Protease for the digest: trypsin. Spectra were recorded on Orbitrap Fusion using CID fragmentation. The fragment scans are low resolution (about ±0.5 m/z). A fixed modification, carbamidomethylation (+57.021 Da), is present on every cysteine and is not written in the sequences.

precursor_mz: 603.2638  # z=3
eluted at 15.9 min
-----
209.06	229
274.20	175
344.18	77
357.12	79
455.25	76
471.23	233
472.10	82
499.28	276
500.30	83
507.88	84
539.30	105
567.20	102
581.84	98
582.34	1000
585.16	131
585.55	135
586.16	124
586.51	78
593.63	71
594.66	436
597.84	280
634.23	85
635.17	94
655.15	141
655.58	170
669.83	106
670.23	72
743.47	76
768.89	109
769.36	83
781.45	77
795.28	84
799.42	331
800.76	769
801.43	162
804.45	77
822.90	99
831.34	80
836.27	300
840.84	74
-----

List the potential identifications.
{"HAM[Oxidation]DYCSQGSRPPGTK": "99%"}

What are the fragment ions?
b2: 209.06
y9-H2O²⁺: 455.25
b4: 471.23
b4 iso1: 472.10
y5: 499.28
y5 iso1: 500.30
y10²⁺: 507.88
b5: 634.23
b11²⁺: 655.15
b13-H2O²⁺: 743.47
y8: 799.42
y14²⁺: 800.76
b15²⁺: 831.34
y15²⁺: 836.27

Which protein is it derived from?
HP domain-containing protein (AB1Y20_017897, A0AB34JQ23), residues 318 to 333.